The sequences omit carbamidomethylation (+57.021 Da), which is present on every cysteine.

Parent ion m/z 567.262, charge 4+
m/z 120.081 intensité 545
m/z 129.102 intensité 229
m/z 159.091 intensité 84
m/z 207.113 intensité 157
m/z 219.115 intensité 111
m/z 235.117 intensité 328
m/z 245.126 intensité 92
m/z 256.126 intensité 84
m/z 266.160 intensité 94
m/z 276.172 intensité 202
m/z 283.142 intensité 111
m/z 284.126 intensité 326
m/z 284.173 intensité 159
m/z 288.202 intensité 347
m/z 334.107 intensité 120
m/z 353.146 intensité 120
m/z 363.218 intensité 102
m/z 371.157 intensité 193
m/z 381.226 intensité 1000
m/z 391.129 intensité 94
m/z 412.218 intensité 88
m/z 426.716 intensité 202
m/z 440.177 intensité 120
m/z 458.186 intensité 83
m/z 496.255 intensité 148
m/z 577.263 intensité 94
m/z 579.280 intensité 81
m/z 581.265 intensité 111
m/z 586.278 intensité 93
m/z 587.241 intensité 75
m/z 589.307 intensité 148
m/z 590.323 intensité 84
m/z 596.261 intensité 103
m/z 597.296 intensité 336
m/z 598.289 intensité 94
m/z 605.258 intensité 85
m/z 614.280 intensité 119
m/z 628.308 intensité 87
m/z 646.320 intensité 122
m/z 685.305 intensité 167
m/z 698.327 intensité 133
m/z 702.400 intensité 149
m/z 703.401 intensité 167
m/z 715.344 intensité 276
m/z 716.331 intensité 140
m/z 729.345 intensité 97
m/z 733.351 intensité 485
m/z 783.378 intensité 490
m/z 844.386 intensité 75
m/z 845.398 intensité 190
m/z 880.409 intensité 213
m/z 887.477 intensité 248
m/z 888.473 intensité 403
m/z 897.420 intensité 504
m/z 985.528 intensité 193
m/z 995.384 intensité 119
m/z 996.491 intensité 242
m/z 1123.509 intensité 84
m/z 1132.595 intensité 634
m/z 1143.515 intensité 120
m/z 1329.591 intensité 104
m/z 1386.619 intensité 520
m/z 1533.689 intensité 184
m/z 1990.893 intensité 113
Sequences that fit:
1. FKPGESSFGGEM(+15.99)VNWTDPHK, very strong, 99%
Mods: oxidation on M12 | Share of listed intensity explained: 64% | Measured neutral mass: 2265.019 Da | Stretches of unproven order: F1-K2, P3-S6, G10-E11, H19-K20
Assignments:
m/z 120.081 intensité 545 <immonium F>
m/z 129.102 intensité 229 <y(1)-H2O+>
m/z 159.091 intensité 84 <immonium W>
m/z 207.113 intensité 157 <b(4)-NH3++>
m/z 219.115 intensité 111 <n/a>
m/z 235.117 intensité 328 <int PH>
m/z 245.126 intensité 92 <n/a>
m/z 256.126 intensité 84 <n/a>
m/z 266.160 intensité 94 <y(2)-H2O+>
m/z 276.172 intensité 202 <b(2)+>
m/z 283.142 intensité 111 <n/a>
m/z 284.126 intensité 326 <int PGE>
m/z 284.173 intensité 159 <y(2)+>
m/z 288.202 intensité 347 <n/a>
m/z 334.107 intensité 120 <int GEM(+15.99)>
m/z 353.146 intensité 120 <n/a>
m/z 363.218 intensité 102 <n/a>
m/z 371.157 intensité 193 <int PGES>
m/z 381.226 intensité 1000 <y(3)+>
m/z 391.129 intensité 94 <int GGEM(+15.99)>
m/z 412.218 intensité 88 <int KPGE>
m/z 426.716 intensité 202 <n/a>
m/z 440.177 intensité 120 <n/a>
m/z 458.186 intensité 83 <int PGESS>
m/z 496.255 intensité 148 <y(4)+>
m/z 577.263 intensité 94 <n/a>
m/z 579.280 intensité 81 <y(5)-H2O+>
m/z 581.265 intensité 111 <n/a>
m/z 586.278 intensité 93 <n/a>
m/z 587.241 intensité 75 <n/a>
m/z 589.307 intensité 148 <n/a>
m/z 590.323 intensité 84 <n/a>
m/z 596.261 intensité 103 <n/a>
m/z 597.296 intensité 336 <y(5)+>
m/z 598.289 intensité 94 <n/a>
m/z 605.258 intensité 85 <int PGESSF>
m/z 614.280 intensité 119 <n/a>
m/z 628.308 intensité 87 <b(6)-H2O+>
m/z 646.320 intensité 122 <b(6)+>
m/z 685.305 intensité 167 <b(13)++>
m/z 698.327 intensité 133 <n/a>
m/z 702.400 intensité 149 <n/a>
m/z 703.401 intensité 167 <n/a>
m/z 715.344 intensité 276 <b(7)-H2O+>
m/z 716.331 intensité 140 <b(7)-NH3+>
m/z 729.345 intensité 97 <n/a>
m/z 733.351 intensité 485 <b(7)+>
m/z 783.378 intensité 490 <y(6)+>
m/z 844.386 intensité 75 <n/a>
m/z 845.398 intensité 190 <n/a>
m/z 880.409 intensité 213 <b(8)+>
m/z 887.477 intensité 248 <n/a>
m/z 888.473 intensité 403 <n/a>
m/z 897.420 intensité 504 <y(7)+>
m/z 985.528 intensité 193 <n/a>
m/z 995.384 intensité 119 <n/a>
m/z 996.491 intensité 242 <y(8)+>
m/z 1123.509 intensité 84 <b(11)+>
m/z 1132.595 intensité 634 <n/a>
m/z 1143.515 intensité 120 <y(9)+>
m/z 1329.591 intensité 104 <y(11)+>
m/z 1386.619 intensité 520 <y(12)+>
m/z 1533.689 intensité 184 <y(13)+>
m/z 1990.893 intensité 113 <y(18)+>

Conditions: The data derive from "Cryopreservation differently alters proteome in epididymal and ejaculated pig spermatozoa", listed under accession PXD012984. Origin (species): Sus scrofa domesticus. Sample details: material: spermatozoa. The enzyme used for digestion was trypsin. Analysis was carried out on TripleTOF 5600.